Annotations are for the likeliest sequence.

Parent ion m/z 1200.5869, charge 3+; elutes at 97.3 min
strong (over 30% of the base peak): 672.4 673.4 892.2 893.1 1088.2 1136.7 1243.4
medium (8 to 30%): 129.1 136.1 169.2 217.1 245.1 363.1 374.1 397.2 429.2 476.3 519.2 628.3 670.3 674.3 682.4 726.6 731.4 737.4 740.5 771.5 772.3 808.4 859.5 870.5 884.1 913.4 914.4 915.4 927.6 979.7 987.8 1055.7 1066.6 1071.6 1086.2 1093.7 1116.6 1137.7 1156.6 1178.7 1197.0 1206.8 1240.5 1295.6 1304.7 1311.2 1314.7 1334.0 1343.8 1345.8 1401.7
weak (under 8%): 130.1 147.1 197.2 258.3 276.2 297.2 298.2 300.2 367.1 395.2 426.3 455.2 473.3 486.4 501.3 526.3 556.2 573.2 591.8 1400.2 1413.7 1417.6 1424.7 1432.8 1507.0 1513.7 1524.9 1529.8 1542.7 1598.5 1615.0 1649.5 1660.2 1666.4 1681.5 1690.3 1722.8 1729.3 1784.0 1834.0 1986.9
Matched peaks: {"y1 +K": 147.1, "y2 +E": 276.2, "y3 +S": 363.1, "y4 +L": 476.3, "y6 +PV": 672.4, "y7 +V": 771.5, "y8 +V": 870.5, "y15^2": 808.4, "y17 +PA": 1784.0, "y17^2": 892.2, "y26^2": 1343.8, "y27^2 +I": 1400.2, "b3 +NGQ": 300.2, "b4 +E": 429.2, "b6 +SG": 573.2, "b9 +VEI": 914.4, "b10^2 +G": 486.4, "y1-H2O": 129.1, "b6-NH3": 556.2, "b11-H2O": 1066.6, "y6 iso1": 673.4, "b9 iso1": 915.4}
Leading candidate: NGQESGVEIGIDTIQFGAPASN(deam)GNENEVVPVLSEK, 50%; alternatively NGQESGVEIGIDTIQFGAPASNGNEN(deam)EVVPVLSEK, 25%; alternatively NGQESGVEIGIDTIQFGAPASNGN(deam)ENEVVPVLSEK, 10%; alternatively NGQESGVEIGIDTIQ(deam)FGAPASNGNENEVVPVLSEK, 5%
The site of the modification is ambiguous.
Measured neutral mass: 3598.739 Da

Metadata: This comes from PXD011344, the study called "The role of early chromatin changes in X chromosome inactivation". Material from Mus musculus was analysed. Experimental condition: strain: TX1072 female embryonic stem cell line or derived clone; material: embryonic stem cell nuclear extract; extract: anti-FLAG immunoprecipitation, on-bead digest. Digestion was done with trypsin. For these measurements the instrument was Orbitrap Fusion and fragmentation was done by HCD. Fragments were measured at unit resolution, so match them within 0.5 m/z.